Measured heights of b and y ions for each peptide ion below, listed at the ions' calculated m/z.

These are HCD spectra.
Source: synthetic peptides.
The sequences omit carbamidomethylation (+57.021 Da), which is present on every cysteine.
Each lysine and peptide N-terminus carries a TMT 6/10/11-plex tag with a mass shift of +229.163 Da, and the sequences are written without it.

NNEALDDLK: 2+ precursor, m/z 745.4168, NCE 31
1. 1146.620,11 "y8"
2. 1114.558,14 "b8"
3. 1032.578,7 "y7"
4. 1001.474,81 "b7"
5. 903.535,26 "y6"
6. 886.447,49 "b6"
7. 832.498,16 "y5"
8. 771.420,16 "b5"
9. 719.414,22 "y4"
10. 658.336,21 "b4"
11. 604.387,52 "y3"
12. 587.299,32 "b3"
13. 489.360,100 "y2"
14. 458.256,12 "b2"
15. 376.276,27 "y1"
16. 344.213,17 "b1"

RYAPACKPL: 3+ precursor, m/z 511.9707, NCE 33
1. 1148.634,3 "y8"
2. 985.570,1 "y7"
3. 948.492,3 "b6"
4. 914.533,6 "y6"
5. 817.480,5 "y5"
6. 788.462,3 "b5"
7. 746.443,10 "y4"
8. 653.379,73 "b7^2+"
9. 620.372,5 "b3"
10. 574.820,7 "y8^2+"
11. 493.289,2 "y7^2+"
12. 474.750,18 "b6^2+"
13. 457.770,6 "y6^2+"
14. 394.734,9 "b5^2+"
15. 386.271,2 "b1"
16. 373.725,1 "y4^2+"
17. 359.216,7 "b4^2+"
18. 310.690,12 "b3^2+"
19. 275.171,6 "b2^2+"
20. 229.155,100 "y2"
21. 193.639,5 "b1^2+"

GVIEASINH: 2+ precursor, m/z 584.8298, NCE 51
1. 786.456,6 "b6"
2. 699.424,26 "b5"
3. 628.387,100 "b4"
4. 499.344,58 "b3"
5. 386.260,91 "b2"
6. 383.204,1 "y3"
7. 287.192,51 "b1"
8. 270.120,6 "y2"
9. 156.077,67 "y1"

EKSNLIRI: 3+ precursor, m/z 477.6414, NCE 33
1. 715.446,5 "y6"
2. 572.361,56 "b6^2+"
3. 536.856,15 "y7^2+"
4. 515.818,100 "b5^2+"
5. 514.371,5 "y4"
6. 459.276,63 "b4^2+"
7. 402.255,5 "b3^2+"
8. 401.287,2 "y3"
9. 359.213,5 "b1"
10. 358.739,10 "b2^2+"
11. 288.203,5 "y2"
12. 132.102,5 "y1"